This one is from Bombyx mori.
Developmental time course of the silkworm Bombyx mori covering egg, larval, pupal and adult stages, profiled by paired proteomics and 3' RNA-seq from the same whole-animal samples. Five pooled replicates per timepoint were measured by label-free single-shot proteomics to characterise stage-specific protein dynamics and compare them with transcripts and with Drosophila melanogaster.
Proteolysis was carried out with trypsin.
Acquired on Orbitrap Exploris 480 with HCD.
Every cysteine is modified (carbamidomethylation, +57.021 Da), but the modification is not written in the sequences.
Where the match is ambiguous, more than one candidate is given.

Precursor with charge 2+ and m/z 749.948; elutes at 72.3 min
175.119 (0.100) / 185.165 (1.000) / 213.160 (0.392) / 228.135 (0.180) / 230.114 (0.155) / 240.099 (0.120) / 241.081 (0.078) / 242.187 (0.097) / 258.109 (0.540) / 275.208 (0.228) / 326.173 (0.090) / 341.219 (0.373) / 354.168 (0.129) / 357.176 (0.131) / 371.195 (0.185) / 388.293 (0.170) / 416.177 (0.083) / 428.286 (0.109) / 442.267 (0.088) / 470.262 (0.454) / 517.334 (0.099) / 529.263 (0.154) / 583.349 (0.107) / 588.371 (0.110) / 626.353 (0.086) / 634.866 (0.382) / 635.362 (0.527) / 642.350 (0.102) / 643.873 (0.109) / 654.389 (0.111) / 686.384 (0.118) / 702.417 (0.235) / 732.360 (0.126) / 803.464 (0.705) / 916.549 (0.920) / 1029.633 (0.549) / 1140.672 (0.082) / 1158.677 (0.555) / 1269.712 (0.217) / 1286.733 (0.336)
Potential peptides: {"LVQEILTNAELKK": "99%"}
Modifications: none; Calculated monoisotopic mass: 1497.8766 Da; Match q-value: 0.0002; Taxon: Bombyx mori
Marked peaks: 185.165 a2; 213.160 b2; 228.135 VQ internal; 230.114 QE-CO internal; 240.099 QE-H2O internal; 242.187 LK internal; 258.109 QE internal; 275.208 y2; 341.219 b3; 357.176 VQE internal; 371.195 QEI internal; 388.293 y3; 416.177 TNAE internal; 442.267 a4; 470.262 b4; 517.334 y4; 583.349 b5; 588.371 y5; 634.866 y11-H2O^2; 635.362 y11-NH3^2; 643.873 y11^2; 702.417 y6; 803.464 y7; 916.549 y8; 1029.633 y9; 1140.672 y10-H2O; 1158.677 y10; 1269.712 y11-NH3; 1286.733 y11